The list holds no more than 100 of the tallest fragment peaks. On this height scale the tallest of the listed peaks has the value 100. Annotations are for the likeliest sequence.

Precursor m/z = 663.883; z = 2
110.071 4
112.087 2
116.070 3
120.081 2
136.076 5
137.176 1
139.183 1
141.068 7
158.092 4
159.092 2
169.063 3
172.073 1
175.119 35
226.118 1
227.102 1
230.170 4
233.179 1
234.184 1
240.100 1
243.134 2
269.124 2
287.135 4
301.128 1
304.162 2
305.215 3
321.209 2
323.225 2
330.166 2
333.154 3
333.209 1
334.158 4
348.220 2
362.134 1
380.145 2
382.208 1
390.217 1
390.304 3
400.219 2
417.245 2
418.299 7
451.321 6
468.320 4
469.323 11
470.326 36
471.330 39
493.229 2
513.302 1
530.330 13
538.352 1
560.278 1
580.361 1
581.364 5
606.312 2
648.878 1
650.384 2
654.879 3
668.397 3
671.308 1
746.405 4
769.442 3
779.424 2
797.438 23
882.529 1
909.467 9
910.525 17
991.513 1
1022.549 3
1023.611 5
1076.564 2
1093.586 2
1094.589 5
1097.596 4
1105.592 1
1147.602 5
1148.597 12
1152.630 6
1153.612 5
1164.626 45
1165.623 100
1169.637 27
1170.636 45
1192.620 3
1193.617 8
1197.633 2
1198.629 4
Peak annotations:
| m/z | ion |
|---|---|
| 175.119 | y1 +R |
| 304.162 | y2 +E |
| 417.245 | y3 +L |
| 530.330 | y4 +L |
| 746.405 | y6 +SE |
| 909.467 | y7 +Y |
| 418.299 | b1 +(+304.21)-L |
| 581.364 | b2 +Y |
| 668.397 | b3 +S |
| 797.438 | b4 +E |
| 910.525 | b5 +L |
| 1023.611 | b6 +L |
| 158.092 | y1-NH3 |
| 287.135 | y2-NH3 |
| 400.219 | y3-NH3 |
| 513.302 | y4-NH3 |
| 650.384 | b3-H2O |
| 779.424 | b4-H2O |
| 390.304 | a1 |
| 769.442 | a4 |
| 882.529 | a5 |
| 654.879 | p-H2O 2+ |
| 330.166 | internal-SEL |
| 362.134 | internal-YSE-H2O |
| 380.145 | internal-YSE |
| 493.229 | internal-YSEL |
| 112.087 | immonium R-NH3 |
| 136.076 | immonium Y |
| 305.215 | cleaved tag |
Peptide: (+304.21)-LYSELLER
Reliability: 99%
Calculated mass: 1325.7516 Da
Explained intensity: 28%
Cleavages seen: 7 of 7
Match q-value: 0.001
Protein: Peptide chain release factor 1, mitochondrial (Mtrf1, Q8K126)
Protein positions: 167-174
Precursor neutral mass: 1325.751 Da
Stretches of unproven order: none

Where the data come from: The origin of the sample is Mus musculus. Experimental condition: extract: streptavidin-enriched biotinylated proteins; fraction: fraction 4. Protease for the digest: trypsin. Precursor fragmentation: HCD.